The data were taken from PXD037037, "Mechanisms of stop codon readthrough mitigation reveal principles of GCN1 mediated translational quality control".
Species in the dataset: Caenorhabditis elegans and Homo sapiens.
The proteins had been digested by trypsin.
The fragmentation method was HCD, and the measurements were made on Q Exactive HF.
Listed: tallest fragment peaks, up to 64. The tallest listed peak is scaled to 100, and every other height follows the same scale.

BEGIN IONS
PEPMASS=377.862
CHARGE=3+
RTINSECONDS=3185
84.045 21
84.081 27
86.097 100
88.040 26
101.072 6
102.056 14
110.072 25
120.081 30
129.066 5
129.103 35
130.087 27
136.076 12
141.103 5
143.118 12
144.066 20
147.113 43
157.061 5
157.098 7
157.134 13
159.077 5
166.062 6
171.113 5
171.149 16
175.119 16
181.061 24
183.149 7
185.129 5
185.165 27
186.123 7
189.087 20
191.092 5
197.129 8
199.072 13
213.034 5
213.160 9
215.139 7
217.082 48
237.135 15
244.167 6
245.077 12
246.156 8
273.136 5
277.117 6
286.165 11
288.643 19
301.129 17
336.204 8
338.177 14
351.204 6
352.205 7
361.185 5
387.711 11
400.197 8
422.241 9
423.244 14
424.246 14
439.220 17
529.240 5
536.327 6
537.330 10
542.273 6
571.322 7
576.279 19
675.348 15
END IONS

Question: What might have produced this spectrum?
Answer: DELVVHYEK
Reliability: 99%
Alternative assignments: n/a

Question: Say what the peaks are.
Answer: 86.097 imm(L/I) | 217.082 a2 | 147.113 y1 | 129.103 y1-H2O | 185.165 internal LV-CO | 130.087 y1-NH3 | 84.081 imm(K-NH3) | 88.040 a1 | 110.072 imm(H) | 84.045 imm(E-H2O) | 288.643 y4++ | 576.279 y4 | 439.220 y3 | 301.129 internal HY | 675.348 y5 | 237.135 internal VH | 338.177 y5++ | 102.056 imm(E) | 245.077 b2 | 136.076 imm(Y) | 387.711 y6++ | 213.160 internal LV | 400.197 internal VHY | 336.204 internal VVH | 273.136 internal HY-CO | 529.240 internal VHYE

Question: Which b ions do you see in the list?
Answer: b2.

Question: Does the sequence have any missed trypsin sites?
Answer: Zero.

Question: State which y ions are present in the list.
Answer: y1, y3, y4, y5 and y6.

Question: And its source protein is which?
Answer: J domain-containing protein (dnj-23, Q22751, Caenorhabditis elegans), residues 127 to 135.